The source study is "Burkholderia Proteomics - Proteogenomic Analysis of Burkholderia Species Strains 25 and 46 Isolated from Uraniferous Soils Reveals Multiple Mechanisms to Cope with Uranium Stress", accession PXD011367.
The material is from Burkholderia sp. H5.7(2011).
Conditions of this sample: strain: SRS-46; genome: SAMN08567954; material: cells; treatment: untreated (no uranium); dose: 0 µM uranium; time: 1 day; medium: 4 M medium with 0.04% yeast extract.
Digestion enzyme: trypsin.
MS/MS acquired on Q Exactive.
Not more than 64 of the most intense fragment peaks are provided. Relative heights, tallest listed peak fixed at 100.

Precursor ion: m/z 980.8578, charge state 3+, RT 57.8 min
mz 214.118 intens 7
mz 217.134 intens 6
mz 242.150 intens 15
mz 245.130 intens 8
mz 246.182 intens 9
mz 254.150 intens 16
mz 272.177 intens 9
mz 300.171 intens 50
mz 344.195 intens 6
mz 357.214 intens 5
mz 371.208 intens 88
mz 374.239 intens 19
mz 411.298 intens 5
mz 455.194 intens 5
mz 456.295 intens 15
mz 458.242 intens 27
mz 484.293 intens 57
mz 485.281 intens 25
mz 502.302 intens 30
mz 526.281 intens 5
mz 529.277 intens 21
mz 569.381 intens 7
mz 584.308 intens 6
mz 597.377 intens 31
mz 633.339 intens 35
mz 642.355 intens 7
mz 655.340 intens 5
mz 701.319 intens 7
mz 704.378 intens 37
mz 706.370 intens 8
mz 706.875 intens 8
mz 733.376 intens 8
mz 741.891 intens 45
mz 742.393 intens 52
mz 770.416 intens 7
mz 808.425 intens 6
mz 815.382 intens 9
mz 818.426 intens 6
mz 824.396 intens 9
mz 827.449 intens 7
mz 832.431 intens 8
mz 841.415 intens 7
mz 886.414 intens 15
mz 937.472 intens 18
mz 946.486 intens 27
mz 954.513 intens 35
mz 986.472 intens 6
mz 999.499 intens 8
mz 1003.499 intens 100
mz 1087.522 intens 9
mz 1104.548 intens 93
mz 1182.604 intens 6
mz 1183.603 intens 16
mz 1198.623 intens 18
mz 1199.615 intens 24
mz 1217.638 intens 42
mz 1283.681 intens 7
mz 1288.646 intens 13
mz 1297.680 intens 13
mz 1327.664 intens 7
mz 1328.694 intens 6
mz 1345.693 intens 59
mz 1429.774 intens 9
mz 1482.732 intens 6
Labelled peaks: no ion series assigned
Shortlist: not identified
Observed mass: 2939.552 Da